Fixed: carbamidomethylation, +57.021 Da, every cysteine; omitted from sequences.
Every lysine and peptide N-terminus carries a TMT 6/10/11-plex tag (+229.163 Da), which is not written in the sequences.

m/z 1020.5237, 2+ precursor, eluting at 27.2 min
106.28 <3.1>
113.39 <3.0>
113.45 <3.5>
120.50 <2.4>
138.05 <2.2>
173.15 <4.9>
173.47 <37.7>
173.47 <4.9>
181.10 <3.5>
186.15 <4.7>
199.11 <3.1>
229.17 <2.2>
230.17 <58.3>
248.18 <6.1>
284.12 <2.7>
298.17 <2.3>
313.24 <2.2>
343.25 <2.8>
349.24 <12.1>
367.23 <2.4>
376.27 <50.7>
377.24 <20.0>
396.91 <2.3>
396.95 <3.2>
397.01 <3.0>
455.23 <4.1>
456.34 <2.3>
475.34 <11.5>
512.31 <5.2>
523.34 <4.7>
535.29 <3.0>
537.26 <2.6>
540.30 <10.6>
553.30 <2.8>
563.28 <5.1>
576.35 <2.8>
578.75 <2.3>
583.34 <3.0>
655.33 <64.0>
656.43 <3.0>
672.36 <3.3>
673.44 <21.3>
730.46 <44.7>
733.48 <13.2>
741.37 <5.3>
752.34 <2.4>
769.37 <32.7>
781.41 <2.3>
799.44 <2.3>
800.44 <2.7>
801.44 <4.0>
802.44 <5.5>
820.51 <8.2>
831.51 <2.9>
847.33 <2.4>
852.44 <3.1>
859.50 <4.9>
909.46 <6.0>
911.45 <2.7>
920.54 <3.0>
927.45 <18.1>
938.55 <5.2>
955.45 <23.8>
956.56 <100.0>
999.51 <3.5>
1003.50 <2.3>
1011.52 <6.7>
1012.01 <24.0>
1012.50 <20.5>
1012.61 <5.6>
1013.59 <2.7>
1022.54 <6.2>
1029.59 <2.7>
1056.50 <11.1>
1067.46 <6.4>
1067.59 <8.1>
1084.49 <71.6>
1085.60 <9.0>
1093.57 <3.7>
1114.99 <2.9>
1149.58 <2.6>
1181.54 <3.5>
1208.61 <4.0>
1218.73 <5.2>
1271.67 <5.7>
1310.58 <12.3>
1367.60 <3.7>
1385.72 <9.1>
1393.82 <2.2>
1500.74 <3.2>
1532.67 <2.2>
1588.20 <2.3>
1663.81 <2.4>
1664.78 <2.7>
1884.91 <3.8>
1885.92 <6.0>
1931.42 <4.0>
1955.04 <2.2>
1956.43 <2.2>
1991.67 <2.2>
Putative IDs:
#1 FYDNWEPEGPTVK [confident, 99%]
Modifications: only the fixed ones
Precursor mass error: -3.8 ppm
Share of listed intensity explained: 71%
Backbone bonds with an ion: 11 of 12
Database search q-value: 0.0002
Observed mass: 2039.033 Da
Residues whose order the peaks leave open: P10-T11
Annotation: 376.27 [y1], 475.34 [y2], 673.44 [y4], 730.46 [y5], 859.50 [y6], 956.56 [y7], 1085.60 [y8], 1271.67 [y9], 1385.72 [y10], 1500.74 [y11], 1663.81 [y12], 377.24 [b1], 540.30 [b2], 655.33 [b3], 769.37 [b4], 955.45 [b5], 1084.49 [b6], 1181.54 [b7], 1310.58 [b8], 1367.60 [b9], 1664.78 [b12], 938.55 [y7-H2O], 1067.59 [y8-H2O], 752.34 [b4-NH3], 1067.46 [b6-NH3], 349.24 [a1], 512.31 [a2], 741.37 [a4], 927.45 [a5], 1056.50 [a6], 1011.52 [precursor-H2O++], 1012.01 [precursor-NH3++], 181.10 [int PT-H2O], 199.11 [int PT], 284.12 [int PEG], 298.17 [int PTV], 230.17 [intact tag]

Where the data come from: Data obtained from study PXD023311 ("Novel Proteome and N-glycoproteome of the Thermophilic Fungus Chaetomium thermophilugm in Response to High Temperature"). Sample origin: Thermochaetoides thermophila. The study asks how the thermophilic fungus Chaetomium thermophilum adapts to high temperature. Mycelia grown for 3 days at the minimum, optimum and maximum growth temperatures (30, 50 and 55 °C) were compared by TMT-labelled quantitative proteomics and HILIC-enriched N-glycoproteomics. Sample details: strain: CGMCC 3.17990; material: mycelium; medium: CCM medium; time: 3 days growth; temperature: 30, 50 and 55 °C mixed in one TMT set; fraction: 14. The sample was digested using trypsin. The instrument in this experiment was Q Exactive Plus; ions were fragmented by HCD.